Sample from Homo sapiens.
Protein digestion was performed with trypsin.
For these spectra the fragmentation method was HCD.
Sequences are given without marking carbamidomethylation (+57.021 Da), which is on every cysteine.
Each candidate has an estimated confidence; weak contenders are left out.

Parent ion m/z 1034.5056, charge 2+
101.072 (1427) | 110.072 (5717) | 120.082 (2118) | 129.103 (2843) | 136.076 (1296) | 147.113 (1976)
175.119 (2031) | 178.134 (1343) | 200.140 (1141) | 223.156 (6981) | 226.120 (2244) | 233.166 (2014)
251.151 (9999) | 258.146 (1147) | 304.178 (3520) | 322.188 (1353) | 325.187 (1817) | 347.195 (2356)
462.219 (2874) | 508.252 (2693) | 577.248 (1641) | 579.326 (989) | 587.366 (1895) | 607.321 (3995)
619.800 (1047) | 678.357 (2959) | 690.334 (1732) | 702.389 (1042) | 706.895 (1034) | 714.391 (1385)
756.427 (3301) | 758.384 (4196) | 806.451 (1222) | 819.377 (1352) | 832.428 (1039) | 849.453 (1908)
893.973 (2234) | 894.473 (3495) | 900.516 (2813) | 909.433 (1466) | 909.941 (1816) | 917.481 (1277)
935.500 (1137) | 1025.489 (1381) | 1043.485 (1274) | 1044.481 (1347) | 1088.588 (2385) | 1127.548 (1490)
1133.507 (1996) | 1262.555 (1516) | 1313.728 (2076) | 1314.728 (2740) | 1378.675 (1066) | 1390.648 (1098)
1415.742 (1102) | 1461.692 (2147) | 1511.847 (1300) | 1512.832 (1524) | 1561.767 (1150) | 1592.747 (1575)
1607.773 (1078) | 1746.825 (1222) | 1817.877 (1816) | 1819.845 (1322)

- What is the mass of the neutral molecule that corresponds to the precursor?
  2066.997 Da, obtained as 2 × (m/z − 1.00728).

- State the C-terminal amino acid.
  That is lysine (K).

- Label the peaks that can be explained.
  101.072 -> immonium Q, 110.072 -> immonium H, 129.103 -> y1-H2O, 147.113 -> y1, 200.140 -> internal AK, 223.156 -> a2, 251.151 -> b2, 258.146 -> y2-H2O, 304.178 -> b3-H2O, 322.188 -> b3, 347.195 -> y3, 462.219 -> y4, 508.252 -> b5, 577.248 -> y5, 579.326 -> a6, 607.321 -> b6, 678.357 -> b7, 690.334 -> y6, 806.451 -> b8, 819.377 -> y7, 909.433 -> y16^2, 909.941 -> y16^2 isotope, 917.481 -> b9-H2O, 935.500 -> b9, 1025.489 -> parent-H2O^2, 1133.507 -> y9, 1262.555 -> y10, 1378.675 -> b12, 1390.648 -> y11, 1461.692 -> y12, 1746.825 -> y15, 1817.877 -> y16

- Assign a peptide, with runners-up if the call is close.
  HLAGEVAKEWQELDDAEK (99%)

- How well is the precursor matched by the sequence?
  The calculated m/z equals 1034.5027; accordingly, the error equals +2.8 ppm.